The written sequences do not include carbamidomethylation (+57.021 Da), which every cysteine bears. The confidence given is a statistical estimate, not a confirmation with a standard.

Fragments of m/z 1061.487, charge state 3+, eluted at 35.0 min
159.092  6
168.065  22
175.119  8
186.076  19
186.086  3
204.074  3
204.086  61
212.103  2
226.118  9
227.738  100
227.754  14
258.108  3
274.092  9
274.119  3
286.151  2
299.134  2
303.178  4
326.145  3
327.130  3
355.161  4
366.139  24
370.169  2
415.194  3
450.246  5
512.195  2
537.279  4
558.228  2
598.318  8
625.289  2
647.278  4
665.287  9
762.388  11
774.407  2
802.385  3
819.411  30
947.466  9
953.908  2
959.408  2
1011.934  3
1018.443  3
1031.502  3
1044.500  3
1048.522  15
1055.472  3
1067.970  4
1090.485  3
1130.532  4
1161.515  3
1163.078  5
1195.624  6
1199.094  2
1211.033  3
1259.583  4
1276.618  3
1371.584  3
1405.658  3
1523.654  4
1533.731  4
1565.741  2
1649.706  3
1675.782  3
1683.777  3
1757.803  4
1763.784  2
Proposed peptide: QGSAASYPQEAAQSSWQEEVTQGPQSFQR 99%
Modifications: none
Theoretical neutral mass: 3181.4337 Da
Share of listed intensity explained: 31%
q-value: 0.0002
Order taken from the database: Q1-G2, S3-A5, S6-Y7, P8-A11, Q13-W16, E19-V20, P24-Q25
Assignments:
  159.092 imm(W)
  175.119 y1
  186.086 b2
  286.151 y2-NH3
  303.178 y2
  326.145 b4-H2O
  327.130 b4-NH3
  355.161 int. PQE
  370.169 int. GPQS
  415.194 b5
  450.246 y3
  537.279 y4
  647.278 b7-H2O
  665.287 b7
  762.388 y6
  802.385 y7-NH3
  819.411 y7
  947.466 y8
  1031.502 y9-NH3
  1048.522 y9
  1055.472 parent-H2O^3
  1090.485 b11
  1161.515 b12
  1259.583 y22^2
  1276.618 y11
  1405.658 y12
  1533.731 y13
  1649.706 b16

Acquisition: The peptides come from proteins digested with trypsin. Fragmentation technique: HCD.